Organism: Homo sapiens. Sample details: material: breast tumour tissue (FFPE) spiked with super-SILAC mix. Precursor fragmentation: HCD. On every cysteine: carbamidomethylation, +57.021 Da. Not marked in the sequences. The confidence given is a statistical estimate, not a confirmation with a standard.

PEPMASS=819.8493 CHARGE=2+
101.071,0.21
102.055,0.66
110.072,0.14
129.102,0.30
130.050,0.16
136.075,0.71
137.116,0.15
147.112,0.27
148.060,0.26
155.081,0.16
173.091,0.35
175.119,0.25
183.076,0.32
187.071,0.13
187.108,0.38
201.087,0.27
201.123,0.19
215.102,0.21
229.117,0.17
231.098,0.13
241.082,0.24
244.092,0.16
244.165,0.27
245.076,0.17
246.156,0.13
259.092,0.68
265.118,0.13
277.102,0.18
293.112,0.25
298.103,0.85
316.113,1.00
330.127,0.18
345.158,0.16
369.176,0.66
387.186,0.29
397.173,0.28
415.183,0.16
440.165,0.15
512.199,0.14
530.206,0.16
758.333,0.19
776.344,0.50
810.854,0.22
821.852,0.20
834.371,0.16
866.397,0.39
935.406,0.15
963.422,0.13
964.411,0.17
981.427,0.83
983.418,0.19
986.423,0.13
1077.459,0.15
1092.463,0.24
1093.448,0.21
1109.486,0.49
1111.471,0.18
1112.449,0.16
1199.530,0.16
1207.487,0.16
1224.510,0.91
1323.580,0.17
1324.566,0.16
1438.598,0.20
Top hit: EADVDQDGRVNYEE
Confidence in the match: secure
Modifications: none; Chemical formula: C66H99N19O30; Calculated mass: 1637.6805 Da; Intensity explained: 68%; Backbone bonds with an ion: 10 of 13; Protein: Calmodulin-like protein 5 (CALML5, Q9NZT1); Species: Homo sapiens; Precursor neutral mass: 1637.684 Da
Assignments:
316.113 → b3
1224.510 → y10
298.103 → b3-H2O
981.427 → y8
136.075 → imm. Y
259.092 → y2-H2O
102.055 → a1
1109.486 → y9
866.397 → y7
187.108 → DV-CO internal
173.091 → a2
183.076 → b2-H2O
387.186 → a4
397.173 → b4-H2O
201.087 → b2
148.060 → y1
293.112 → YE internal
1092.463 → y9-NH3
215.102 → DV internal
101.071 → imm. Q
1438.598 → y12
277.102 → y2
330.127 → DVD internal
964.411 → y8-NH3
1323.580 → y11
1207.487 → y10-NH3
530.206 → b5
415.183 → b4
244.092 → DQ internal
1199.530 → b11
130.050 → y1-H2O
440.165 → y3
512.199 → b5-H2O
265.118 → YE-CO internal
187.071 → AD internal
963.422 → y8-H2O
986.423 → b9